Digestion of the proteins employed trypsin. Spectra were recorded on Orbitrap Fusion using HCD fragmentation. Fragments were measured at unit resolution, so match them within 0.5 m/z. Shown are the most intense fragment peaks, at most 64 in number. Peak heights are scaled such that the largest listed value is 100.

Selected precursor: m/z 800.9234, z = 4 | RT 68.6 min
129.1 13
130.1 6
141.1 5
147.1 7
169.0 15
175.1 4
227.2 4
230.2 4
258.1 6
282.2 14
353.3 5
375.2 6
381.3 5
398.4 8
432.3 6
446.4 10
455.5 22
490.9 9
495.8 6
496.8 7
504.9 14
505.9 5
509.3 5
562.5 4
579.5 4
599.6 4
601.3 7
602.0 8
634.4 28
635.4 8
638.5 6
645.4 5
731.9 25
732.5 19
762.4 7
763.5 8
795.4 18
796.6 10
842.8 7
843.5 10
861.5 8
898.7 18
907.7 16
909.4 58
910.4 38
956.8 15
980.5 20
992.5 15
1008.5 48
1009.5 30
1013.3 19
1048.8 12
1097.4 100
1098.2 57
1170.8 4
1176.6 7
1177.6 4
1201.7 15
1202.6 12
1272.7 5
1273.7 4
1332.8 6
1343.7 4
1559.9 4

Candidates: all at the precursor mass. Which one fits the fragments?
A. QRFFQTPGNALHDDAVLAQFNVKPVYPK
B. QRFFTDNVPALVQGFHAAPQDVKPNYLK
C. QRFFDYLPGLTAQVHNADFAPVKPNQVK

Candidate B. A count of matched b and y ions gives 10 for A, 29 for B and 9 for C.

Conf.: highly likely, 90%
Other candidates: RQFFTDNVPALVQGFHAAPQDVKPNYLK (less likely, 10%)
Fragment ions (top candidate):
y1-H2O: 129.1
y1: 147.1
b6++: 398.4
b3: 432.3
b7-H2O++: 446.4
b7++: 455.5
b8++: 504.9
y10++: 601.3
y5: 634.4
y5 M+1: 635.4
b11++: 645.4
y20+++ or y13-H2O++: 731.9
y6: 762.4
b6: 795.4
y15++: 842.8
y7: 861.5
b7: 909.4
b7 M+1: 910.4
y17++: 956.8
a8: 980.5
b8: 1008.5
b8 M+1: 1009.5
y18++: 1013.3
y19++: 1048.8
y20++: 1097.4
b21++: 1170.8
b10: 1176.6
b10 M+1: 1177.6
y10: 1201.7
y10 M+1: 1202.6
b24++: 1332.8
y12: 1343.7